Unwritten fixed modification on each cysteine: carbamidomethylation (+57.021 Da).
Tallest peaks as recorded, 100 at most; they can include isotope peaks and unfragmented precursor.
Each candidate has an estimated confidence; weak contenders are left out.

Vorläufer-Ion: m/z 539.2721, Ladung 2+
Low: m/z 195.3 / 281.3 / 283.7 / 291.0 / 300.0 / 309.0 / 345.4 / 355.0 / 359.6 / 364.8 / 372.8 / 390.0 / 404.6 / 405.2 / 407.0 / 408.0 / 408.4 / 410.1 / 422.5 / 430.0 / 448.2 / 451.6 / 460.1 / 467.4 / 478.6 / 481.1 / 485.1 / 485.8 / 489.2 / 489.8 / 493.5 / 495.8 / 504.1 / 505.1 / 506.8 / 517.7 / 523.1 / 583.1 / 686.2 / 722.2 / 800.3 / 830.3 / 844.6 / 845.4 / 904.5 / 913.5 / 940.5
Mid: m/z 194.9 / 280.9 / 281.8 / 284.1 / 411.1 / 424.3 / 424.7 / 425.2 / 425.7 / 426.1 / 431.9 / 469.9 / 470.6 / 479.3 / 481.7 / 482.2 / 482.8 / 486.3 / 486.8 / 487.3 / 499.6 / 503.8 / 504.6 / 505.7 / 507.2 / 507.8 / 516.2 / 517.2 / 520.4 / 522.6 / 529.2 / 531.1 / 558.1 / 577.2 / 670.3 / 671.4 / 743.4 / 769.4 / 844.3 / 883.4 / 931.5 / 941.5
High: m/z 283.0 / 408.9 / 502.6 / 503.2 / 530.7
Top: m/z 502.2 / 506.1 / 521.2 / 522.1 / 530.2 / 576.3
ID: VMRDPSGTSK - 99%
Monoisotopic mass: 1076.5284 Da
Precursor mass error: +1.1 ppm
Matched intensity: 25%
Bond coverage: 6 of 9
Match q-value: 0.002
Observed mass: 1076.530 Da
Order taken from the database: V1-M2, R3-D4, S6-G7
Marked peaks: 424.3 y8(2+), 479.3 y5, 502.2 b4, 530.2 precursor-18(2+), 576.3 y6, 577.2 y6+i, 743.4 b7, 844.3 b8, 913.5 b9-18, 931.5 b9

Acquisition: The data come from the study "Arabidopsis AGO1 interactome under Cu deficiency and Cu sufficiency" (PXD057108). The sample under study is from Arabidopsis thaliana. Seedlings grown 12 days on Cu-sufficient or Cu-deficient plates; TST-AGO1 complexes purified on Strep-Tactin XT; short SDS-PAGE, in-gel trypsin digestion, C18 desalting; nanoLC C18 60 min gradient, Orbitrap Fusion positive DDA Top50 with CID ion-trap MS/MS. Protein cleavage by trypsin. Which instrument and fragmentation? Orbitrap Fusion and CID. MS2 resolution: low (0.5 m/z tolerance).